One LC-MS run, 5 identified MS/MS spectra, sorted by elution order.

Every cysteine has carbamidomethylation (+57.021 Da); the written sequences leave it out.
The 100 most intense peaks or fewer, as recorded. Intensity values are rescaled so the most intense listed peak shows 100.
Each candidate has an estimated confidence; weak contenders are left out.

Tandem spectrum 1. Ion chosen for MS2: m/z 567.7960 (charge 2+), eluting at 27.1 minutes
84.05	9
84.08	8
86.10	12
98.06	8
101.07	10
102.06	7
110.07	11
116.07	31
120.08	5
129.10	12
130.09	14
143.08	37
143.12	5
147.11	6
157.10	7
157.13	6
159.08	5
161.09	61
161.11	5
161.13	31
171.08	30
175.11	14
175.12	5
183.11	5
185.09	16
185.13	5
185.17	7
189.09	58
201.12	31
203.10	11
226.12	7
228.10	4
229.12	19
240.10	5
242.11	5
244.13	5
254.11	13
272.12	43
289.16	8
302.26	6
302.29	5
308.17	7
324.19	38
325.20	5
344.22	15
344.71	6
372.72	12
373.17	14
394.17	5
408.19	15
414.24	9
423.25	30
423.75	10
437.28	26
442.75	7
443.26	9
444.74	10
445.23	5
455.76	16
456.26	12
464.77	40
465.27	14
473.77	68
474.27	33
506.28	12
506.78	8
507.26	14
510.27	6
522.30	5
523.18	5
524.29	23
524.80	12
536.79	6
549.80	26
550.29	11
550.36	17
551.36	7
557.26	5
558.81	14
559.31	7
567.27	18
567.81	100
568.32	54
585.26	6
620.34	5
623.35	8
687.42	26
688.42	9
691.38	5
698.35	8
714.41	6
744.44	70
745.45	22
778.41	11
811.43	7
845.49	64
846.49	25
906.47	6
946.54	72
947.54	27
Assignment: VEQSAIVNM(+15.99)K [90%]
Monoisotopic mass: 1133.5751 Da | Explained intensity: 11% | Protein match: ATP synthase subunit b, chloroplastic (atpF, D1J795) | Neutral mass: 1133.577 Da
Labelled peaks: 84.05 -> E-H2O immonium, 84.08 -> K-NH3 immonium, 86.10 -> L/I immonium, 101.07 -> Q immonium, 102.06 -> E immonium, 129.10 -> y1-H2O, 130.09 -> y1-NH3, 147.11 -> y1, 201.12 -> a2, 229.12 -> b2, 408.19 -> y3, 444.74 -> y8-H2O++, 445.23 -> y8-H2O++ iso1, 507.26 -> y4, 620.34 -> y5, 691.38 -> y6, 778.41 -> y7, 906.47 -> y8

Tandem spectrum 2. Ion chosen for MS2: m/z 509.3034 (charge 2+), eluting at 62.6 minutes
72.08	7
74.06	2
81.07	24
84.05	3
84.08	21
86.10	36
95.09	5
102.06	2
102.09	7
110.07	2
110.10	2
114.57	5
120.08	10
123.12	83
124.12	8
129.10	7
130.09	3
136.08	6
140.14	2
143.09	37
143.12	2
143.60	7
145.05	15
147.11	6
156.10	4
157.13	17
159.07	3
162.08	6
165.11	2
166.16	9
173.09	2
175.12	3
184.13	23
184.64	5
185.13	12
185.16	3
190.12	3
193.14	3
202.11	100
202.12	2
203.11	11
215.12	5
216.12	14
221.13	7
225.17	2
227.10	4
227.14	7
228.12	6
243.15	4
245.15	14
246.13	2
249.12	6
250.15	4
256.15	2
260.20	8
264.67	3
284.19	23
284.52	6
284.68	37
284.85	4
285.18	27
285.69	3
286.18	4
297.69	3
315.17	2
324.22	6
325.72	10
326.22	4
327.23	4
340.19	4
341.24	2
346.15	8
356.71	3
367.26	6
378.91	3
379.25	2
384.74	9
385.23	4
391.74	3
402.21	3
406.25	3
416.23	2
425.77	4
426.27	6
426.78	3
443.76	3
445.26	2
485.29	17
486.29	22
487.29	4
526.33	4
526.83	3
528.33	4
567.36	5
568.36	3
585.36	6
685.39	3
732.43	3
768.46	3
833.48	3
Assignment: LATFVPELK [99%]
Monoisotopic mass: 1016.5906 Da | Explained intensity: 20% | Protein match: Eukaryotic translation initiation factor 2A (EIF2A, D8LC24) | Neutral mass: 1016.592 Da
Labelled peaks: 72.08 -> V immonium, 74.06 -> T immonium, 84.05 -> E-H2O immonium, 84.08 -> K-NH3 immonium, 86.10 -> L/I immonium, 102.06 -> E immonium, 120.08 -> F immonium, 129.10 -> y1-H2O, 130.09 -> y1-NH3, 147.11 -> y1, 157.13 -> a2, 185.13 -> b2, 260.20 -> y2, 443.76 -> y8-H2O++, 486.29 -> y4, 487.29 -> y4 iso1, 585.36 -> y5, 732.43 -> y6, 833.48 -> y7

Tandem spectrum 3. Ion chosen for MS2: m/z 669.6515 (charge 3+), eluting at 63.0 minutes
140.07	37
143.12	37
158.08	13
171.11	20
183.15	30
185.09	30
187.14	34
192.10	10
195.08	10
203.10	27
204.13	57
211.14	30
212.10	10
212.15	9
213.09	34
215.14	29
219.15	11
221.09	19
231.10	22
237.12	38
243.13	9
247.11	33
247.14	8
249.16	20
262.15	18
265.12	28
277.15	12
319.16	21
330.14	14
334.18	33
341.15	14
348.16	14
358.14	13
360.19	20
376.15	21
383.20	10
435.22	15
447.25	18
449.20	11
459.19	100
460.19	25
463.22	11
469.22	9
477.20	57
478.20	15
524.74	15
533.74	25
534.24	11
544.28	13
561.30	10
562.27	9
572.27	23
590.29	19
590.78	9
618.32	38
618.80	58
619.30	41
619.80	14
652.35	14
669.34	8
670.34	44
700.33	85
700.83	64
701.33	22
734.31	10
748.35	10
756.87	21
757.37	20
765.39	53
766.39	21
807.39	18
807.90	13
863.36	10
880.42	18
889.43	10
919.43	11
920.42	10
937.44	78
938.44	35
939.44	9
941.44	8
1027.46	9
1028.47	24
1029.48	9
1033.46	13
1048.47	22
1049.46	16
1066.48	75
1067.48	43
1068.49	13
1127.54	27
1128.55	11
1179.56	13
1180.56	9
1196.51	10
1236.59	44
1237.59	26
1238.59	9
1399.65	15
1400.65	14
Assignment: ETYTLYGIEGDFGNKDGK [99%]
Monoisotopic mass: 2005.9269 Da | Explained intensity: 70% | Protein match: Manganese stabilising protein (PsbO, D8LG03) | Neutral mass: 2005.933 Da
Labelled peaks: 143.12 -> internal-GI-CO, 171.11 -> internal-GI, 187.14 -> internal-TL-CO, 203.10 -> a2, 204.13 -> y2, 213.09 -> b2-H2O, 215.14 -> internal-TL, 221.09 -> internal-YG, 231.10 -> b2, 237.12 -> internal-TY-CO, 243.13 -> internal-IE, 247.11 -> internal-TY-H2O, 249.16 -> internal-LY-CO, 265.12 -> internal-TY, 277.15 -> internal-LY, 319.16 -> y3, 334.18 -> internal-LYG, 376.15 -> b3-H2O, 383.20 -> y7++, 435.22 -> internal-TLYG, 447.25 -> y4, 463.22 -> internal-YGIE, 469.22 -> y9++, 477.20 -> b4-H2O, 478.20 -> b4-H2O iso1, 524.74 -> y10-H2O++, 533.74 -> y10++, 534.24 -> y10++ iso1, 544.28 -> y5-NH3, 561.30 -> y5, 590.29 -> y11++, 590.78 -> y11++ iso1, 618.32 -> y6, 618.80 -> y12++, 619.30 -> y12++ iso1, 619.80 -> y12++ iso2, 700.33 -> y13++, 700.83 -> y13++ iso1, 701.33 -> y13++ iso2, 756.87 -> y14++, 757.37 -> y14++ iso1, 765.39 -> y7, 766.39 -> y7 iso1, 807.39 -> y15++, 807.90 -> y15++ iso1, 880.42 -> y8, 919.43 -> y9-H2O, 920.42 -> y9-NH3, 937.44 -> y9, 938.44 -> y9 iso1, 939.44 -> y9 iso2, 1048.47 -> y10-H2O, 1066.48 -> y10, 1067.48 -> y10 iso1, 1068.49 -> y10 iso2, 1179.56 -> y11, 1180.56 -> y11 iso1, 1236.59 -> y12, 1237.59 -> y12 iso1, 1238.59 -> y12 iso2, 1399.65 -> y13, 1400.65 -> y13 iso1

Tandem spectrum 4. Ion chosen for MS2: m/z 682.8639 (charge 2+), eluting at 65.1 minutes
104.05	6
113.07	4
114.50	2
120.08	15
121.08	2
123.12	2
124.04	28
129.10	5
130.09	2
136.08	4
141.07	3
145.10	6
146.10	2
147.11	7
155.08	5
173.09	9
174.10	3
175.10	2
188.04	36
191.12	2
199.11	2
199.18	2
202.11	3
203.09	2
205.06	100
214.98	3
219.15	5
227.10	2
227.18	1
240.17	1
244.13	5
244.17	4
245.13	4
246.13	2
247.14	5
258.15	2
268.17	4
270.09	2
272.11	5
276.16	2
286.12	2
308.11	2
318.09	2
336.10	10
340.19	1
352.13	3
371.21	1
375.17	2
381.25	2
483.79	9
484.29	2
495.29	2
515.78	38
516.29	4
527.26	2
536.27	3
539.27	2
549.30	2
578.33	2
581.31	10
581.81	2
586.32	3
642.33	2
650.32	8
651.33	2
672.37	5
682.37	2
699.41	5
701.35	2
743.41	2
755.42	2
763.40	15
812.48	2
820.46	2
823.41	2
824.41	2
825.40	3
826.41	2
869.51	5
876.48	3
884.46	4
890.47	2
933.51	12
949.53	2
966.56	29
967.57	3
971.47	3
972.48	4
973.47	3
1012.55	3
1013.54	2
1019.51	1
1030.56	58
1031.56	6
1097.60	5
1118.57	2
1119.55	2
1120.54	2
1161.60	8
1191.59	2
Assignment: FVVEFAPAAAASGK [90%]
Monoisotopic mass: 1363.7136 Da | Explained intensity: 10% | Protein match: Uncharacterized protein (Esi_0205_0059, D7FQP4) | Neutral mass: 1363.713 Da
Labelled peaks: 120.08 -> F immonium, 121.08 -> F immonium iso1, 129.10 -> y1-H2O, 130.09 -> y1-NH3, 147.11 -> y1, 219.15 -> a2, 247.14 -> b2, 672.37 -> y8, 743.41 -> y9, 890.47 -> y10, 1019.51 -> y11, 1118.57 -> y12, 1161.60 -> b12
Likely also present: GM(+15.99)MPGILNM(+15.99)LEK/2 at m/z 683.33, with 205.06 -> b2, 276.16 -> y2, 336.10 -> b3, 536.27 -> y4, 650.32 -> y5, 763.40 -> y6, 876.48 -> y7, 933.51 -> y8, 1030.56 -> y9

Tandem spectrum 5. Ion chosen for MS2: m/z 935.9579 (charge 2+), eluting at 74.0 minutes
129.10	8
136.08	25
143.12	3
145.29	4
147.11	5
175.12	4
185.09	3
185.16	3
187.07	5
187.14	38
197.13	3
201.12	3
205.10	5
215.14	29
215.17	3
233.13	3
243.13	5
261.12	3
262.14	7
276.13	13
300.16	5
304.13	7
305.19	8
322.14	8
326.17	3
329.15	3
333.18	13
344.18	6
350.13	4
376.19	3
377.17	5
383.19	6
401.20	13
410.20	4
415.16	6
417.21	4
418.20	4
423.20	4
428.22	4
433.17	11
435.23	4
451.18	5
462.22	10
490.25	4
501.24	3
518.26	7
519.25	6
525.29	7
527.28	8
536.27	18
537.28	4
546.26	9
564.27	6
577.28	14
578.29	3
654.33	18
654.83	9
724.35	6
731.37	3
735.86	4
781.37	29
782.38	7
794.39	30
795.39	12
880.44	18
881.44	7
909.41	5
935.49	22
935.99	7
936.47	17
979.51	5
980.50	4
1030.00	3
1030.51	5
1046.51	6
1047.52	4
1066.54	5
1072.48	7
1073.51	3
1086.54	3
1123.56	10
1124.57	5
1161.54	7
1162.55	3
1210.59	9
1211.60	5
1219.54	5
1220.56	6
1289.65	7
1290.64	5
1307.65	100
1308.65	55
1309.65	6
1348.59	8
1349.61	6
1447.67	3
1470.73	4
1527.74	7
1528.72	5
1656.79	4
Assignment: TLEGYPSGSVVGFSLDDK [99%]
Monoisotopic mass: 1869.8996 Da | Explained intensity: 65% | Protein match: Uncharacterized protein (Esi_0039_0042, D7FZW7) | Neutral mass: 1869.901 Da
Labelled peaks: 129.10 -> y1-H2O, 136.08 -> Y immonium, 147.11 -> y1, 185.09 -> internal-PS, 187.07 -> internal-EG, 187.14 -> a2, 197.13 -> b2-H2O, 201.12 -> internal-SL, 205.10 -> internal-GF, 215.14 -> b2, 233.13 -> internal-YP-CO, 243.13 -> internal-LE, 261.12 -> internal-YP, 262.14 -> y2, 300.16 -> internal-LEG, 326.17 -> b3-H2O, 329.15 -> internal-PSGS, 344.18 -> b3, 350.13 -> internal-EGY, 377.17 -> y3, 383.19 -> b4-H2O, 401.20 -> b4, 428.22 -> internal-PSGSV, 490.25 -> y4, 527.28 -> internal-PSGSVV, 536.27 -> a5, 537.28 -> a5 iso1, 546.26 -> b5-H2O, 564.27 -> b5, 577.28 -> y5, 578.29 -> y5 iso1, 654.33 -> y13++, 654.83 -> y13++ iso1, 724.35 -> y6, 735.86 -> y14++, 781.37 -> y7, 782.38 -> y7 iso1, 880.44 -> y8, 881.44 -> y8 iso1, 979.51 -> y9, 980.50 -> y9 iso1, 1066.54 -> y10, 1123.56 -> y11, 1124.57 -> y11 iso1, 1210.59 -> y12, 1211.60 -> y12 iso1, 1289.65 -> y13-H2O, 1290.64 -> y13-H2O iso1, 1307.65 -> y13, 1308.65 -> y13 iso1, 1309.65 -> y13 iso2, 1470.73 -> y14, 1527.74 -> y15, 1656.79 -> y16

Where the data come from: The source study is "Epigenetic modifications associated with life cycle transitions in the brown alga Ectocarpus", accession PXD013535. Organism(s): Ectocarpus siliculosus. Recorded for this sample: strain: Ec32; material: histones from isolated nuclei; extract: acid-extracted histones, SDS-PAGE gel band, protease digest. The peptides come from proteins digested with trypsin. Spectra were acquired by HCD fragmentation; the instrument was Q Exactive HF-X.